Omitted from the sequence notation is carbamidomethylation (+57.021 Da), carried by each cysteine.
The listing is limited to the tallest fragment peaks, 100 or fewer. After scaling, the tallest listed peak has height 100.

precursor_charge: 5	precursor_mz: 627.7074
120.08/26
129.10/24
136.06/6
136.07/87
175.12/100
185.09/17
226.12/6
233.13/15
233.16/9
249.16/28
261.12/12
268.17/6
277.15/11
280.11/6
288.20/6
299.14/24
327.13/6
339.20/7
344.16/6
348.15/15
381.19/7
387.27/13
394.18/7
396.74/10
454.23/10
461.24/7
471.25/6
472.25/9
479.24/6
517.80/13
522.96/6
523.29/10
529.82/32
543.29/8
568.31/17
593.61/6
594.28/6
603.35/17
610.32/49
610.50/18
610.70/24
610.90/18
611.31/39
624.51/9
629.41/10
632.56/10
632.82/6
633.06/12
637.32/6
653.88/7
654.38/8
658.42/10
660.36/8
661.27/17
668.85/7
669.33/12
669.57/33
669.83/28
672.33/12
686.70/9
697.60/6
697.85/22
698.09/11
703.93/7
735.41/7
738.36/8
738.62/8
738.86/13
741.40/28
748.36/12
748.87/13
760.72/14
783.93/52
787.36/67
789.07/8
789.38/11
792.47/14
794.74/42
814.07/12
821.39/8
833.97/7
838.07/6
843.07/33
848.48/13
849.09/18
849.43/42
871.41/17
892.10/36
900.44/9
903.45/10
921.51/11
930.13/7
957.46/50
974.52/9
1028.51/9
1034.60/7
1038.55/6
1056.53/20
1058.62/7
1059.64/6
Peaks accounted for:
y1 +R	175.12
y2 +I	288.20
y3 +V	387.27
y5 +NK	629.41
y6 +Y	792.47
y6^2+	396.74
y7 +E	921.51
y8 +L	1034.60
y8^2+	517.80
y11^2+ +CWD	748.36
y15^3+	660.36
y18^3+ +GED	760.72
y19^3+ +C	814.07
y20^3+ +S	843.07
y21^3+ +F	892.10
b2 +SP	185.09
b3 +Y	348.15
b4 +L	461.24
y16-H2O^2+	1038.55
int DKQV	471.25
F immonium	120.08
Y immonium	136.07
y11^2+ isotope	748.87
Leading candidate: SPYLFSCGEDKQVKCWDLEYNKVIR
Reliability: secure, 99%
Alternatives: none found
Error: +0.2 ppm
Share of listed intensity explained: 29%
Bonds covered: 15 of 24
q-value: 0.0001
Source protein: Pleiotropic regulator 1 (PLRG1, O43660)
Protein positions: 258-282

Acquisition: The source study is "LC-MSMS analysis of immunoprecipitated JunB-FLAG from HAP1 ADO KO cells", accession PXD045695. Sample from Homo sapiens. Conditions of this sample: strain: HAP1; material: cells; genotype: ADO knockout, transfected with JUNB-FLAG plasmid; health: chronic myelogenous leukemia derived cell line; treatment: non-targeting control siRNA; dose: 25 nM siRNA; medium: IMDM; extract: JUNB-FLAG immunoprecipitation (Flag-Trap), Arg-C digest. Fragment spectra were generated by HCD and measured on Orbitrap Eclipse.